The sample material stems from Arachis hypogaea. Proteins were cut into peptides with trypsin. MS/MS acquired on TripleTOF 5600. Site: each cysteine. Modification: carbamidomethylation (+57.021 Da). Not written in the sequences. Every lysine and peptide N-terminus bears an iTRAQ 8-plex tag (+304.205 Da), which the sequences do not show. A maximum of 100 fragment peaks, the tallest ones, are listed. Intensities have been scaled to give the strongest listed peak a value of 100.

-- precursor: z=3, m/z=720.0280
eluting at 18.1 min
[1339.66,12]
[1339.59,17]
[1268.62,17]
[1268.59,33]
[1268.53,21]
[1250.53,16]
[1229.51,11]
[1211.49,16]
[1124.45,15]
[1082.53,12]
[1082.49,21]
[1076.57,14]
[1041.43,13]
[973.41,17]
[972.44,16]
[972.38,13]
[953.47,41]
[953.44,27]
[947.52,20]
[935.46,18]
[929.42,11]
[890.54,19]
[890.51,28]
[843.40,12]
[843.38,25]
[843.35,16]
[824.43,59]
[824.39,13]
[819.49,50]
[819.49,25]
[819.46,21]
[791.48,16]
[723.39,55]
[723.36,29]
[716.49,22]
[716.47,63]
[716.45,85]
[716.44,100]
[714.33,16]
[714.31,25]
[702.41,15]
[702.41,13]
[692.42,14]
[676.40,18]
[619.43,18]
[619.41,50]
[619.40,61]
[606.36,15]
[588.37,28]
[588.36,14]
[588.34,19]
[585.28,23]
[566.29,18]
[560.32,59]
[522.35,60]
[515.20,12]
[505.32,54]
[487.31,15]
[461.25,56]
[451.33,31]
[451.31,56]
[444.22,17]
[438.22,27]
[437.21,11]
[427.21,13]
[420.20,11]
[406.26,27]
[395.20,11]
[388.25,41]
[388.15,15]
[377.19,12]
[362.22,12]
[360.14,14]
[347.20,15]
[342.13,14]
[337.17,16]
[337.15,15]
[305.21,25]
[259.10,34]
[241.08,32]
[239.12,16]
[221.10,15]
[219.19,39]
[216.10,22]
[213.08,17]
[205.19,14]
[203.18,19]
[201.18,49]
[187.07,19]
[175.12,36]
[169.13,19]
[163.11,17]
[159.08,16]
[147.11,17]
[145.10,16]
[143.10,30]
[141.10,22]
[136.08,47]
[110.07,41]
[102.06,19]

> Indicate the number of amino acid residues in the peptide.
Number of residues: 17.

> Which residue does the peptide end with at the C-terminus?
Arginine, R.

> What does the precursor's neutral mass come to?
Mass (neutral) 2157.062 Da, computed as (m/z − 1.00728) × 3.

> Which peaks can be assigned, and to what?
| m/z | ion |
|---|---|
| 102.06 | immonium E |
| 136.08 | immonium Y |
| 175.12 | y(1) |
| 305.21 | tag ion |
| 342.13 | internal EET-H2O |
| 347.20 | y(3) |
| 360.14 | internal EET |
| 377.19 | internal YVN |
| 406.26 | b(1) |
| 444.22 | y(4)-NH3 |
| 461.25 | y(4) |
| 487.31 | b(2)-H2O |
| 505.32 | b(2) |
| 560.32 | y(5) |
| 588.36 | b(3)-H2O |
| 606.36 | b(3) |
| 702.41 | b(4)-H2O |
| 723.39 | y(6) |
| 819.49 | b(5) |
| 824.43 | y(7) |
| 890.51 | b(6) |
| 935.46 | y(8)-H2O |
| 953.47 | y(8) |
| 1076.57 | b(8) |
| 1082.53 | y(9) |
| 1268.59 | y(11) |
| 1339.59 | y(12) |

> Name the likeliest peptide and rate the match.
{"TVTNVAGEEETYVNTAR": "99%"}